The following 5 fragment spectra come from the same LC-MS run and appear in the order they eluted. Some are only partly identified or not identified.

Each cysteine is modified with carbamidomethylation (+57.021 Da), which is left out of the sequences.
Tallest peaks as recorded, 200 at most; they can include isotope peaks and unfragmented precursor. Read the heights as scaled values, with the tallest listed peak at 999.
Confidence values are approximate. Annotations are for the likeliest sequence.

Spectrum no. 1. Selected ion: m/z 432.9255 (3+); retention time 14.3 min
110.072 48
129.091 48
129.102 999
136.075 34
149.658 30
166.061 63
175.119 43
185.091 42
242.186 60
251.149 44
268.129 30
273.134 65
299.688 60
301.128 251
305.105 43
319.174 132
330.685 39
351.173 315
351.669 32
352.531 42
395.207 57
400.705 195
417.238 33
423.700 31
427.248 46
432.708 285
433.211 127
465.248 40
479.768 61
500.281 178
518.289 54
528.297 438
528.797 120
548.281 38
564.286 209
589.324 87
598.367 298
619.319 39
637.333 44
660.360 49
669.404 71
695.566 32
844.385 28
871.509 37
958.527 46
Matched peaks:
175.119: y1 +R
598.367: y5
299.688: y5²⁺
669.404: y6 +A
871.509: y8 +TT
958.527: y9 +S
479.768: y9²⁺
528.297: y10²⁺ +P
352.531: y10³⁺
242.186: b2 +LK
427.248: parent-NH3³⁺
528.797: y10²⁺ 13C
Peptide call: LKPSTTAPTKPR
Confidence: very likely, 90%
PTMs: none; Error: -1.1 ppm

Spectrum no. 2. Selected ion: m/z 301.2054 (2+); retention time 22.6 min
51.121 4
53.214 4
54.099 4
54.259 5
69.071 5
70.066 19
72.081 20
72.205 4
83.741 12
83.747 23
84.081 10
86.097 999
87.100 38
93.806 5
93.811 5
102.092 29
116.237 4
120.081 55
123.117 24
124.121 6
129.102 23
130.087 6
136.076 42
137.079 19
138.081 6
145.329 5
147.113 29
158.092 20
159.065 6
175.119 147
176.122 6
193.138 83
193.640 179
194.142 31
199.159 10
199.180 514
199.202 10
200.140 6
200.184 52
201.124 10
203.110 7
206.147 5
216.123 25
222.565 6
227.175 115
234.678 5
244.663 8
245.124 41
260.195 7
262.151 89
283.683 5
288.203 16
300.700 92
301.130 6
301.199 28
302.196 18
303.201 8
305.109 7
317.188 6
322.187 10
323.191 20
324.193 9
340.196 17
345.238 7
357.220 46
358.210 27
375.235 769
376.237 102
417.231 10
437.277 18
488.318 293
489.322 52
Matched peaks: none
Peptide call: no reliable match

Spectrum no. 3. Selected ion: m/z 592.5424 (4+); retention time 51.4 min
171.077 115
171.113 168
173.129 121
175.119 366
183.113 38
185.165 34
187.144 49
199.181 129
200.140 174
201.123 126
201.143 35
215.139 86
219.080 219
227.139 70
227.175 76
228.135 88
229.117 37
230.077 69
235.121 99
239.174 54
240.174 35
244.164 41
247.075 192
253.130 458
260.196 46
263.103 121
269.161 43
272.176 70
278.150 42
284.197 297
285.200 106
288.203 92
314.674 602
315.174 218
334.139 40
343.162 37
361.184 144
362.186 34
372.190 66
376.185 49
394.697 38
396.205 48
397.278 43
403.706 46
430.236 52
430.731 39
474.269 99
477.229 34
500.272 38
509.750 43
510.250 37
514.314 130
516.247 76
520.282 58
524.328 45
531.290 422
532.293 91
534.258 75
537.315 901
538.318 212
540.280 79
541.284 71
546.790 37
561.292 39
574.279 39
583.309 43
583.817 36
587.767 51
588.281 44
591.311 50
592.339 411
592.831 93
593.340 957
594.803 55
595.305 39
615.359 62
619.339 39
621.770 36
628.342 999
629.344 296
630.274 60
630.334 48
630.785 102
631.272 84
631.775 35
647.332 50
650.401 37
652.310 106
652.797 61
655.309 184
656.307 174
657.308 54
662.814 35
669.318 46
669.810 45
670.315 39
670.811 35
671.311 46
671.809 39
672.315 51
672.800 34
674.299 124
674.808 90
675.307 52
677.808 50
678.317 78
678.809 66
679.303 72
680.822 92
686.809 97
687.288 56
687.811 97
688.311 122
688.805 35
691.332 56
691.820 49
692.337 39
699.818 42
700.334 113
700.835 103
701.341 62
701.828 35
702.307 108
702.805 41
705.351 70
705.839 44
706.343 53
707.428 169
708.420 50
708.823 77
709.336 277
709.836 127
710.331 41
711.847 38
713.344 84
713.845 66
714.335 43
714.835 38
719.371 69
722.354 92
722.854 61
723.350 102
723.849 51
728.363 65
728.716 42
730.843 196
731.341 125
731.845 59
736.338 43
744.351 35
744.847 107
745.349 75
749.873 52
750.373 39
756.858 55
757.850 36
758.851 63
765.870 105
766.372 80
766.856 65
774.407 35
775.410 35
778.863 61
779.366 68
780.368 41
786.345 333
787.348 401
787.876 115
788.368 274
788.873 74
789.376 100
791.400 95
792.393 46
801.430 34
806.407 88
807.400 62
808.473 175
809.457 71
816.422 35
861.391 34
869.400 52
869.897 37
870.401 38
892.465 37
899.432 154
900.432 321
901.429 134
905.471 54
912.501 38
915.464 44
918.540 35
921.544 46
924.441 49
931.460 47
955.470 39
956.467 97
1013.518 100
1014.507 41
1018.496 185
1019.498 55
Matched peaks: none
Peptide call: unassigned
Seems to contain ions of: GLLLMDTTYR, charge 2, m/z 591.81; its peaks: b2 171.113, y1 175.119, b3 284.197, b4 397.278, y4 540.280, y5 655.309, y6 786.345, y7 899.432

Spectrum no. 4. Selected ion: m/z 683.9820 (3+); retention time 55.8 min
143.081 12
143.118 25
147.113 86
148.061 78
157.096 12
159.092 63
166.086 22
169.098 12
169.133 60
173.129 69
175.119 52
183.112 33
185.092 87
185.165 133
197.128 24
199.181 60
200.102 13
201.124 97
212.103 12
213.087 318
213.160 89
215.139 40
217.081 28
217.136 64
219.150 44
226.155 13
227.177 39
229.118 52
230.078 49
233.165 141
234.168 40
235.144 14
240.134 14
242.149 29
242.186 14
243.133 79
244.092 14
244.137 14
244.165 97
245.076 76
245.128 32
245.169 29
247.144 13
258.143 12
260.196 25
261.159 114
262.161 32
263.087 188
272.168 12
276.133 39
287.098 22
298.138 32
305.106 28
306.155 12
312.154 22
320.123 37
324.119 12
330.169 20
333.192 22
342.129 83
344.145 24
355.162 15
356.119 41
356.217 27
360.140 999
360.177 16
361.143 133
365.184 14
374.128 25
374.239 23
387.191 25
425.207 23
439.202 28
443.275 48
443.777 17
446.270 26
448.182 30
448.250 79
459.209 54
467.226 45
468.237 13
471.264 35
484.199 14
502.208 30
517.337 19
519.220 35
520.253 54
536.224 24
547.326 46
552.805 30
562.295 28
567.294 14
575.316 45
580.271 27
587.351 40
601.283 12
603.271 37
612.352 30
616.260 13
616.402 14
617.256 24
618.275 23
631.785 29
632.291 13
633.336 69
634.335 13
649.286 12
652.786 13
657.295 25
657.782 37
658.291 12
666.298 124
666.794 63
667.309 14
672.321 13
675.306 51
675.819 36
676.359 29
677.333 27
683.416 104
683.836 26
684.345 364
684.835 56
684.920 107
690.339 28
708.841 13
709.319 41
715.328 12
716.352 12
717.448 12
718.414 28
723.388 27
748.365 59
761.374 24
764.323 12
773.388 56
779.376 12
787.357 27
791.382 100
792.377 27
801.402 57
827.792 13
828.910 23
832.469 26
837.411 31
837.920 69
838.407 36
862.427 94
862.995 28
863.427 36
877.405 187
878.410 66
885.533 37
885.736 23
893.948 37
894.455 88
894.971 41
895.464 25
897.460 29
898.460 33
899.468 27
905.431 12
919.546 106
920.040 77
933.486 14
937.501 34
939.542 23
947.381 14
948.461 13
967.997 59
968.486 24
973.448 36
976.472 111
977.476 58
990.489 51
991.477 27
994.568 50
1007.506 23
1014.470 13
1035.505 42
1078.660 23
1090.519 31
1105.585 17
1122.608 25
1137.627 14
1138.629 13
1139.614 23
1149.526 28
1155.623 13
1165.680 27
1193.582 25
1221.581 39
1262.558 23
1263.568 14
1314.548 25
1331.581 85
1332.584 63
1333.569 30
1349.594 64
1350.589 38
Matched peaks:
148.061: y1 +E
263.087: y2 +D
360.140: y3 +P
459.209: y4 +V
169.098: b2 +AP
306.155: b3 +H
520.253: b5 +DV
633.336: b6 +I
748.365: b7 +D
877.405: b8 +E
439.202: b8²⁺
976.472: b9 +V
1090.519: b10 +N
603.271: b11²⁺ +D
1262.558: b12 +G
631.785: b12²⁺
1349.594: b13 +S
675.306: b13²⁺
245.076: y2-H2O
342.129: y3-H2O
1331.581: b13-H2O
666.298: b13-H2O²⁺
787.357: b15-H2O²⁺
240.134: int. GSI-H2O
258.143: int. GSI
287.098: int. NDG
312.154: int. VPD
330.169: int. SIE
344.145: int. DEV
374.128: int. NDGS
562.295: int. PHDVI
361.143: y3 13C
632.291: b12²⁺ 13C
634.335: b6 13C
666.794: b13-H2O²⁺ 13C
878.410: b8 13C
977.476: b9 13C
1263.568: b12 13C
1332.584: b13-H2O 13C
1350.589: b13 13C
Peptide call: APHDVIDEVNDGSIEVPDE
Confidence: near certain, 99%
PTMs: none; Error: +3.3 ppm
Another precursor seems to contribute: LVILRPLGSESPATVSIAVK, charge 3, m/z 684.08; its peaks: y1 147.113, b2 213.160, y5 517.337, y6 616.402, y7 717.448, b10 1078.660

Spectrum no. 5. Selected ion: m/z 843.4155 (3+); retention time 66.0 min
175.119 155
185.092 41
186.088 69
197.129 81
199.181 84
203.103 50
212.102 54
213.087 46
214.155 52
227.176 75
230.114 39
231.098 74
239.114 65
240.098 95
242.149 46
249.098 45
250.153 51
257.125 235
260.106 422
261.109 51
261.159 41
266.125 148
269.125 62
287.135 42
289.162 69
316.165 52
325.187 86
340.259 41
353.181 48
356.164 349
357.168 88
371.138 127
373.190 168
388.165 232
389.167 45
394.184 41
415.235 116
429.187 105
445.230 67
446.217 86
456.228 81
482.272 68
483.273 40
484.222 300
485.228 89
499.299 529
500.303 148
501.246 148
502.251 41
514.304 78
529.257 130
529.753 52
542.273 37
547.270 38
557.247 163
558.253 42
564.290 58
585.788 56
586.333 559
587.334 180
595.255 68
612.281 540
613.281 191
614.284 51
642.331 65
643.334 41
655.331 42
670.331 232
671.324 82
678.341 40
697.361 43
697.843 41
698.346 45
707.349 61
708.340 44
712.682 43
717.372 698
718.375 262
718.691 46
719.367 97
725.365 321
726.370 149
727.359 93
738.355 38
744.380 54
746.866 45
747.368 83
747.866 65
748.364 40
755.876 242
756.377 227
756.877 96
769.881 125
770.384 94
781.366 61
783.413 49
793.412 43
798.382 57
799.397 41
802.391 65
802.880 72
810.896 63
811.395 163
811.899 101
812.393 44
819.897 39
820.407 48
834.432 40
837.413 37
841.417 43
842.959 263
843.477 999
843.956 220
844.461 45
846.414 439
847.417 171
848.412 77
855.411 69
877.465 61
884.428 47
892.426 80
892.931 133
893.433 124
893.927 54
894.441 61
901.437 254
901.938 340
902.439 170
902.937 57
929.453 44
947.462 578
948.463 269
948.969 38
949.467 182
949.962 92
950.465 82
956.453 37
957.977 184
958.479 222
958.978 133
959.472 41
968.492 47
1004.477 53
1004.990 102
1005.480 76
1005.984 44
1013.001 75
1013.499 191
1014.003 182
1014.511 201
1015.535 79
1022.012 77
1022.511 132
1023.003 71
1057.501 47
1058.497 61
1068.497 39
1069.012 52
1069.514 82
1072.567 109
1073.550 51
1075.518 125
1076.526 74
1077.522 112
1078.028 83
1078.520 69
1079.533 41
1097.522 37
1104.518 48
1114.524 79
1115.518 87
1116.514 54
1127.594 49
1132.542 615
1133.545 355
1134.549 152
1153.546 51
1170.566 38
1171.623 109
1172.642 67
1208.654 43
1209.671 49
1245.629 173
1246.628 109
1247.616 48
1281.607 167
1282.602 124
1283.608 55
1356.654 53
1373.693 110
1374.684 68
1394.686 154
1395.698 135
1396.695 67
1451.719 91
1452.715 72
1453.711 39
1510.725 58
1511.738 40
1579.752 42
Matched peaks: none
Peptide call: no reliable match

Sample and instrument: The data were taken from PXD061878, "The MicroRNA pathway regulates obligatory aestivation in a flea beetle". Origin (species): Psylliodes chrysocephalus. Experimental condition: material: whole body, adult females (pool of 4). Digestion was done with trypsin. Instrument and fragmentation method: Q Exactive, HCD.